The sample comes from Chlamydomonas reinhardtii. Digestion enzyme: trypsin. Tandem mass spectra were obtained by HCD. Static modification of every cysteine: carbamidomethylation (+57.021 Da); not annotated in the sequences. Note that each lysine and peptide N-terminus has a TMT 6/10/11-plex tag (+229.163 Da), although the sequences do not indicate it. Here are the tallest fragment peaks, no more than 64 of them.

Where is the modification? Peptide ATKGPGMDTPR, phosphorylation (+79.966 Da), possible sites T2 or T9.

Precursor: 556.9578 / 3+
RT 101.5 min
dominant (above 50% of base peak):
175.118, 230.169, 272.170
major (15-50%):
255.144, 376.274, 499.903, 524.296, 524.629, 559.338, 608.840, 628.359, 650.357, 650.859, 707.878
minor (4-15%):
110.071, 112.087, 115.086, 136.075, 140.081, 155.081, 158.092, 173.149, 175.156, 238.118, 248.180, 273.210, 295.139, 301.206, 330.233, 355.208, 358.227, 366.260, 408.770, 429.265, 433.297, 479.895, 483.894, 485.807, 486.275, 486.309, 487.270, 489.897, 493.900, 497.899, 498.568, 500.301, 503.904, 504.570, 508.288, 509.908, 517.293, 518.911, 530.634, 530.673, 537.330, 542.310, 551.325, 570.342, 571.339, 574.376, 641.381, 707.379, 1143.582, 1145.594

The modification must be on T9, not on T2, to fit b6^2 at 485.807, b7^2 at 551.325 and b8^2 at 608.840. The modification is located at T9, i.e. ATKGPGMDT[+79.9663]PR.

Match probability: 0.99
Annotated peaks: 175.118: y1 | 272.170: y2 | 301.206: b1 | 408.770: b4^2 | 485.807: b6^2 | 551.325: b7^2 | 608.840: b8^2 | 158.092: y1-17 | 255.144: y2-17 | 355.208: y3-98 | 650.357: b9-98^2 | 273.210: a1 | 524.296: prec-98^3 | 112.087: Imm-R-17 | 230.169: intact tag | 486.309: b6^2+i | 650.859: b9-98^2+i